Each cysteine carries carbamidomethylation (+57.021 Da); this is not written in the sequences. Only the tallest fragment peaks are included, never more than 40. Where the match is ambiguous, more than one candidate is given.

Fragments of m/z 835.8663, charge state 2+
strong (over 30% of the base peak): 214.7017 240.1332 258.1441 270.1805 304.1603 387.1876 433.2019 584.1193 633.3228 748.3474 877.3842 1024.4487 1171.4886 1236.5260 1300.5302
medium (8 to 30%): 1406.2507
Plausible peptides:
1. [+42.0106]-ASK[+42.0106]EM[+15.9949]FEDTVEER | 99%
Mods: acetylation on the N-terminus, acetylation on K3 and oxidation on M5 | Theoretical neutral mass: 1669.7141 Da | Precursor mass error: +2.3 ppm | Bonds covered: 8 of 12 | Precursor neutral mass: 1669.718 Da | Stretches of unproven order: A1-K3, T9-V10, E12-R13
Matched peaks: 240.1332 SK[+42.0106]-18 internal, 258.1441 SK[+42.0106] internal, 304.1603 y2, 387.1876 SK[+42.0106]E internal, 433.2019 y3, 633.3228 y5, 748.3474 y6, 877.3842 y7, 1024.4487 y8, 1171.4886 y9, 1236.5260 y10-64, 1300.5302 y10

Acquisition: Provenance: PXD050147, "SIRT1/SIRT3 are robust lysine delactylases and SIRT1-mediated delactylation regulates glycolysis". Organism of origin: Homo sapiens. Sample details: strain: HepG2; material: cells; health: hepatoblastoma; genotype: wild type; extract: lysine acetylation peptide enrichment (pan anti-Kac). The digestion used trypsin. These are HCD spectra acquired on Q Exactive HF.